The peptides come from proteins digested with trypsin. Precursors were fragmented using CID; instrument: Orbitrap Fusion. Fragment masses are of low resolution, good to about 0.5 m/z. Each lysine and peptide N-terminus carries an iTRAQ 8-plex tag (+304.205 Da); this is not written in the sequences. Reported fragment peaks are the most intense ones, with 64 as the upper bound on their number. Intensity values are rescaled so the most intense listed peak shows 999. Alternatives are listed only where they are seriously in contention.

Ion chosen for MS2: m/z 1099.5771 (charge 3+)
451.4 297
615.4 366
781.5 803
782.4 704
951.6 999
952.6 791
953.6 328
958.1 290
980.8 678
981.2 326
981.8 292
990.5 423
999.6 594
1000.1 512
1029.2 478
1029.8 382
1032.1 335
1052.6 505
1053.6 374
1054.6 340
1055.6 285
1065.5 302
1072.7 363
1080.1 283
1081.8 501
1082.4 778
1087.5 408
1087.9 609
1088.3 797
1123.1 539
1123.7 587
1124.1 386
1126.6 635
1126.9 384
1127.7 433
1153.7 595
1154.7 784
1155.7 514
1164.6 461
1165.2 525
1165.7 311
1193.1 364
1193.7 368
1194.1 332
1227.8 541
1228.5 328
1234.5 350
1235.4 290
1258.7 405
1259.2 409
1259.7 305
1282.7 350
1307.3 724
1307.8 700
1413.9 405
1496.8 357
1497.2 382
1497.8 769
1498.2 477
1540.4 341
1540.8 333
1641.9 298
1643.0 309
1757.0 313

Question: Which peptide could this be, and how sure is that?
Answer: YFPDVTVTWEVDGTTQTTGIENSK [high]

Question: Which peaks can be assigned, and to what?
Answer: y(6) at 951.6 | y(4) at 781.5 | b(7) at 1126.6 | y(8) at 1153.7 | b(15)-H2O++ or a(6) at 999.6 | b(8) at 1227.8 | b(17)++ at 1123.1 | y(7) at 1052.6 | b(9) at 1413.9 | b(20)++ at 1258.7 | y(7) isotope at 1053.6 | b(2) at 615.4 | b(16)++ at 1072.7 | y(12) at 1540.8 | b(12) at 1757.0 | b(11) isotope at 1643.0 | b(11) at 1641.9 | y(1) at 451.4 | b(14)++ at 958.1

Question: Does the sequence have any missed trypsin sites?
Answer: None were missed.

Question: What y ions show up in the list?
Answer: y1, y4, y6, y7, y8 and y12.